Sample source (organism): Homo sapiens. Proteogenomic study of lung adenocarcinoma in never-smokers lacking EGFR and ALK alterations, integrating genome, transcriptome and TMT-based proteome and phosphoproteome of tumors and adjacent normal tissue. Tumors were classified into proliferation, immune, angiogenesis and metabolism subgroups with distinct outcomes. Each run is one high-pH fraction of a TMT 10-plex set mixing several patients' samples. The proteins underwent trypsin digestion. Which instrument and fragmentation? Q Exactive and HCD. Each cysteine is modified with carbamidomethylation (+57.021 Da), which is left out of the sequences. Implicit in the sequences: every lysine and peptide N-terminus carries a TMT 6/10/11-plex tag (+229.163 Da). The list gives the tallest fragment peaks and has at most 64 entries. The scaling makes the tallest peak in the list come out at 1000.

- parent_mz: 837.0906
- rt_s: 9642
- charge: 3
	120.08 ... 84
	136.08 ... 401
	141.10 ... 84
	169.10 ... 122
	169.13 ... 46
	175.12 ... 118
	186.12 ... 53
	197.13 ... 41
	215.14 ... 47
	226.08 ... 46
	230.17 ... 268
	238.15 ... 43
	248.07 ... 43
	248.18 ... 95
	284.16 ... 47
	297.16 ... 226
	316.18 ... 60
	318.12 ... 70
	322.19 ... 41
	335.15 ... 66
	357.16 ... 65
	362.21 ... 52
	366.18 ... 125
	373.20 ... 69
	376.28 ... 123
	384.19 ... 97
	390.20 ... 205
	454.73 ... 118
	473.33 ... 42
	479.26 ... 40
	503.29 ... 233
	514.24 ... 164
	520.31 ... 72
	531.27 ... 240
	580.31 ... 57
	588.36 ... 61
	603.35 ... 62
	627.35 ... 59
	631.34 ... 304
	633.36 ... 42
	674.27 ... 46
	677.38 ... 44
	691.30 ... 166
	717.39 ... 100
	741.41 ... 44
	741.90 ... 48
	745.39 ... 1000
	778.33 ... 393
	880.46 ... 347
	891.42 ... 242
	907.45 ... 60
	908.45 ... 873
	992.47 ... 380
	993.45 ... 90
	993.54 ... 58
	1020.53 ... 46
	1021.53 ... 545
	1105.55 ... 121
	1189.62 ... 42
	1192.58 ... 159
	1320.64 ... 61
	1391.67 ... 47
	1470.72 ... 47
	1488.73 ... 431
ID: CLQNYIPAQSLTLSCPVCR 0.99
Elemental formula: C104[13C]4H178N29[15N]O32S3
Intensity explained: 83%
Bonds covered: 17 of 18
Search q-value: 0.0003
Source protein: Tripartite motif-containing protein 3 (TRIM3, O75382)
Protein's organism: Homo sapiens
Neutral mass: 2508.250 Da
Identified fragments:
m/z 745.39: b4
m/z 908.45: b5
m/z 1021.53: b6
m/z 1488.73: y13
m/z 136.08: Imm-Y
m/z 778.33: y6
m/z 992.47: y8
m/z 880.46: a5
m/z 631.34: b3
m/z 230.17: cleaved tag
m/z 891.42: y7
m/z 531.27: y4
m/z 503.29: b2
m/z 297.16: internal-PAQ
m/z 390.20: b1
m/z 691.30: y5
m/z 514.24: y4-17
m/z 1192.58: y10
m/z 169.10: internal-PA
m/z 1105.55: y9
m/z 175.12: y1
m/z 717.39: a4
m/z 384.19: internal-PAQS
m/z 141.10: internal-PA-28
m/z 318.12: y2-17
m/z 335.15: y2
m/z 357.16: internal-CPV
m/z 603.35: a3
m/z 1320.64: y11
m/z 993.54: a6
m/z 362.21: a1
m/z 215.14: internal-LT
m/z 1391.67: y12
m/z 1470.72: y13-18
m/z 169.13: internal-PV-28
m/z 674.27: y5-17
m/z 248.07: internal-SC
m/z 1189.62: b8
m/z 197.13: internal-PV